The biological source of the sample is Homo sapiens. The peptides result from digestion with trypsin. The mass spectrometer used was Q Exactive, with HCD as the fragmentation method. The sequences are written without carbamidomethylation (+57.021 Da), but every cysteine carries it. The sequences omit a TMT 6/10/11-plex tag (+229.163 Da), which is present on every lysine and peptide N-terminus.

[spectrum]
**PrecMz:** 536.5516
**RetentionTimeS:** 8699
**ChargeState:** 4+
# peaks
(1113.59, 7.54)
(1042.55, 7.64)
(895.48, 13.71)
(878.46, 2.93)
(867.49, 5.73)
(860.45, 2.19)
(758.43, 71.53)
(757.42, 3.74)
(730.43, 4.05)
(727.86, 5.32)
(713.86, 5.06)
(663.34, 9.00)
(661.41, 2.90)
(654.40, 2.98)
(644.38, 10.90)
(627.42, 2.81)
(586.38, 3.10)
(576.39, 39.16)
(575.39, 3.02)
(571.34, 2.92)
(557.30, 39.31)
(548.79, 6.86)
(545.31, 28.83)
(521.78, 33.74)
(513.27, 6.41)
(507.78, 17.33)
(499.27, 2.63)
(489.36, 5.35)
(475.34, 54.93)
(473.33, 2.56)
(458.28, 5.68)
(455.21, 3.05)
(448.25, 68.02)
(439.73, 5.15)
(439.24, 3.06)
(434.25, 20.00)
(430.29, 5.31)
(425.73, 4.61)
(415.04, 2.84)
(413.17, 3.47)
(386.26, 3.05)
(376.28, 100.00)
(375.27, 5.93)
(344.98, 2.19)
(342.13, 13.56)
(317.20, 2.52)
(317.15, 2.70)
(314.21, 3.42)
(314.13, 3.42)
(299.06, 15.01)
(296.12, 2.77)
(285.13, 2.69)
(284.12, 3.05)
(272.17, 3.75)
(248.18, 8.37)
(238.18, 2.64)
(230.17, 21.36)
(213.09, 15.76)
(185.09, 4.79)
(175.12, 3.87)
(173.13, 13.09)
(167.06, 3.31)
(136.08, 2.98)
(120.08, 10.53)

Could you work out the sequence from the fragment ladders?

Precursor neutral mass is 2142.177 Da (m/z 536.5516, charge state 4+).

The y series goes from the C-terminus, and its starting value is water plus a proton (19.018):
y1 376.28: +357.26 = K(+229.16)
y2 475.34: +99.06 = V
y3 576.39: +101.05 = T
Mass difference, last y ion to MH+: 1566.79 = residues left unassigned

Stepping through the b ions from the N-terminus, beginning from a proton (1.007):
b1 317.20: +316.19 = S with the terminal +229.16
b2 430.29: +113.09 = L/I
b3 545.31: +115.02 = D
b4 644.38: +99.07 = V
b5 758.43: +114.05 = N
b6 895.48: +137.05 = H
b7 1042.55: +147.07 = F
b8 1113.59: +71.04 = A

From b 1113.59, y 576.39 and the neutral mass: 454.21 = residues left unassigned

Putting the steps together: SLDVNHFA{454.21}TVK. This is not a full sequence. L stands for leucine or isoleucine, which have the same mass.

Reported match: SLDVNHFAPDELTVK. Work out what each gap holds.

454.21 Da is PDEL, whose residues add up to 454.206.
The peptide's calculated mass is 2142.173 Da.

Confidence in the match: near certain, 99%
What each peak is: imm(F) = 120.08 | PD-CO internal = 185.09 | PD internal = 213.09 | tag ion = 230.17 | y2 2+ = 238.18 | APD internal = 284.12 | HF internal = 285.13 | b1 = 317.20 | PDE internal = 342.13 | y1 = 376.28 | APDE internal = 413.17 | b2 = 430.29 | b6-H2O 2+ = 439.24 | b6-NH3 2+ = 439.73 | b6 2+ = 448.25 | PDEL internal = 455.21 | y2 = 475.34 | b7-NH3 2+ = 513.27 | b7 2+ = 521.78 | b3 = 545.31 | b8-NH3 2+ = 548.79 | b8 2+ = 557.30 | y3 = 576.39 | b4 = 644.38 | b10 2+ = 663.34 | b11 2+ = 727.86 | a5 = 730.43 | b5 = 758.43 | a6 = 867.49 | b6-NH3 = 878.46 | b6 = 895.48 | b7 = 1042.55 | b8 = 1113.59